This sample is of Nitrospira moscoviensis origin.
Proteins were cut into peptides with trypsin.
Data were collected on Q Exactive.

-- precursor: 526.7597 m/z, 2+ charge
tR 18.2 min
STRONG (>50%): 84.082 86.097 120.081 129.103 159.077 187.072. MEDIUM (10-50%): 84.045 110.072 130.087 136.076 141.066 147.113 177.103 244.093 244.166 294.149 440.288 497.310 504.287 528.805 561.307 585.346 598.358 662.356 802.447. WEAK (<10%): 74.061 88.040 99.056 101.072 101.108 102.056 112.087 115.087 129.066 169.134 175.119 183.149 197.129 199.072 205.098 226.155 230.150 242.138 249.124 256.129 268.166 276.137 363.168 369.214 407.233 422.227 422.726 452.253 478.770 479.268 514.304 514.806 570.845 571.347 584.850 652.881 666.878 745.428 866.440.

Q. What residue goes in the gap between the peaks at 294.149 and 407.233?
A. Observed 113.084, residue mass 113.084, matched to leucine or isoleucine (L/I).

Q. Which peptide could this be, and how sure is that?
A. DAGFTGPLM[+15.9949]K
Assignment confidence: near certain, 99%

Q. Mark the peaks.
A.
m/z 159.077: a2
m/z 120.081: immonium F
m/z 84.082: immonium K-NH3
m/z 187.072: b2
m/z 86.097: immonium L/I
m/z 129.103: y1-H2O
m/z 244.093: b3
m/z 598.358: y6-CH4SO
m/z 147.113: y1
m/z 177.103: internal GF-CO
m/z 662.356: y6
m/z 294.149: y2
m/z 561.307: y5
m/z 497.310: y5-CH4SO
m/z 130.087: y1-NH3
m/z 504.287: y4
m/z 802.447: y8-CH4SO
m/z 440.288: y4-CH4SO
m/z 74.061: immonium T
m/z 88.040: a1
m/z 230.150: y2-CH4SO
m/z 205.098: internal GF
m/z 363.168: internal GFTG
m/z 256.129: internal TGP
m/z 866.440: y8
m/z 101.072: internal AG-CO
m/z 101.108: immonium K
m/z 369.214: internal TGPL
m/z 268.166: internal GPL
m/z 276.137: y2-H2O
m/z 407.233: y3
m/z 129.066: internal AG
m/z 249.124: internal FT
m/z 745.428: y7-CH4SO

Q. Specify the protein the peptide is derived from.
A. ATP-citrate lyase, beta subunit (aclB, A0A0K2G827), residues 157 to 166.

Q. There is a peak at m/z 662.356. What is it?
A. The peak at m/z 662.356 is assigned to y6, which represents the last 6 residues (TGPLMK), charge 1+.

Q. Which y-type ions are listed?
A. y1, y2, y3, y4, y5, y6 and y8.